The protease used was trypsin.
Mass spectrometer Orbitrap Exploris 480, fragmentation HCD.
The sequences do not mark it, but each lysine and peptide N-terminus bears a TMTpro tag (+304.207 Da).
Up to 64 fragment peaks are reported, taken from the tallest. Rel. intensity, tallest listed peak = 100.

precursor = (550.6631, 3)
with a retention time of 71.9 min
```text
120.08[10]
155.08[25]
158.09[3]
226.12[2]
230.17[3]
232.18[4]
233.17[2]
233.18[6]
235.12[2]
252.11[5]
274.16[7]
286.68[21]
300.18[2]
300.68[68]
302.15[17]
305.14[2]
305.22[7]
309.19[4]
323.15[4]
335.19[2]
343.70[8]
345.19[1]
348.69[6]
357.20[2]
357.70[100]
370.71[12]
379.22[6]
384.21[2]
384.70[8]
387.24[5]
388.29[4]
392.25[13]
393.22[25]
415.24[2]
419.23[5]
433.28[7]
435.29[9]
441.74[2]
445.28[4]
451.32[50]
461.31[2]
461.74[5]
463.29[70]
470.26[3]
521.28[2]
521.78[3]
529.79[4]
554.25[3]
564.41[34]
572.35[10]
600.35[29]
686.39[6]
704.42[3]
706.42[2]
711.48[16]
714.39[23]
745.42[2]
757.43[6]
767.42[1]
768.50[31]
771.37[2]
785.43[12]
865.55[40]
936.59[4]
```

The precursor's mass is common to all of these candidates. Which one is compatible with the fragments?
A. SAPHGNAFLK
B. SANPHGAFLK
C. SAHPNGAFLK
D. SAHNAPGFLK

D = SAHNAPGFLK. Count of matched b and y ions: 6 for A, 6 for B, 8 for C and 17 for D.

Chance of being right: 0.99
Fragment ions: 120.08 immonium F, 155.08 internal PG, 226.12 internal APG, 252.11 internal HN, 300.68 b3^2+, 302.15 internal PGF, 305.22 cleaved tag, 323.15 internal AHN, 348.69 b4-18^2+, 357.70 b4^2+, 384.21 b5-18^2+, 384.70 b5-17^2+, 392.25 b1, 393.22 b5^2+, 415.24 internal PGFL, 433.28 y5^2+, 435.29 a2, 441.74 b6^2+, 445.28 b2-18, 451.32 y1, 461.74 b7-17^2+, 463.29 b2, 470.26 b7^2+, 564.41 y2, 572.35 a3, 600.35 b3, 686.39 a4, 711.48 y3, 714.39 b4, 757.43 a5, 767.42 b5-18, 768.50 y4, 785.43 b5, 865.55 y5, 936.59 y6